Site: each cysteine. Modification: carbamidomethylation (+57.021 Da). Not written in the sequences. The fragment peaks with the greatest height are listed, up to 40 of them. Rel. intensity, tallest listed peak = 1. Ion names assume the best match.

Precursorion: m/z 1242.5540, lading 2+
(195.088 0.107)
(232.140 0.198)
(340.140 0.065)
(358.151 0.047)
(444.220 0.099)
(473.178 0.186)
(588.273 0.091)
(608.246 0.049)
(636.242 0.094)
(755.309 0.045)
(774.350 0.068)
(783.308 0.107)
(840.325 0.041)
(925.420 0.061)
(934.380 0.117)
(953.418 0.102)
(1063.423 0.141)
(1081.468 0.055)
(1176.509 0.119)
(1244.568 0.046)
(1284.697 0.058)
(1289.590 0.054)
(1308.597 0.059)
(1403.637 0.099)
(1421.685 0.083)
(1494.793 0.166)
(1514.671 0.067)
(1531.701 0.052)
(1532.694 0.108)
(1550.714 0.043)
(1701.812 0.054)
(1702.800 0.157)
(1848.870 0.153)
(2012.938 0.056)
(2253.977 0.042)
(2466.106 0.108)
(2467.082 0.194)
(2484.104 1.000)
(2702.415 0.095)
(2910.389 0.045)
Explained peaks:
m/z 195.088: b2
m/z 232.140: y2
m/z 340.140: b3-H2O
m/z 358.151: b3
m/z 444.220: y4
m/z 473.178: b4
m/z 588.273: y6
m/z 608.246: a5
m/z 636.242: b5
m/z 755.309: a6
m/z 774.350: y7
m/z 783.308: b6
m/z 840.325: b7
m/z 925.420: a8
m/z 934.380: y8
m/z 953.418: b8
m/z 1063.423: y9
m/z 1081.468: b9
m/z 1176.509: y10
m/z 1289.590: y11
m/z 1308.597: b11
m/z 1403.637: y12
m/z 1421.685: b12
m/z 1514.671: y13-NH3
m/z 1531.701: y13
m/z 1550.714: b13
m/z 1701.812: y15
m/z 1848.870: y16
m/z 2484.104: parent
Suggested sequence: HGYDYFGIQNLIECWGSPDGR (0.99)
Molecular formula: C111H154N30O34S | Precursor mass error: -1.2 ppm | Cleavages seen: 16 of 20 | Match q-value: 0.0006 | Neutral mass: 2483.093 Da | Order taken from the database: H1-G2, G16-S17, P18-D19, G20-R21

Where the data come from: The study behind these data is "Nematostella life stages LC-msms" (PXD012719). The material is from Nematostella vectensis. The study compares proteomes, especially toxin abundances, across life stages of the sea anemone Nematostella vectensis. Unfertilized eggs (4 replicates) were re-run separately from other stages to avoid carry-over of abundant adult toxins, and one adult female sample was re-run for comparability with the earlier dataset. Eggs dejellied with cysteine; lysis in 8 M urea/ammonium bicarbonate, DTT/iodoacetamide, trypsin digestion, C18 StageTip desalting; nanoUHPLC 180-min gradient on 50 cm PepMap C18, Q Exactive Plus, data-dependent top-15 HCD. Digest: trypsin. Multiply charged fragments may be listed at their singly charged m/z, since the data were charge-deconvoluted.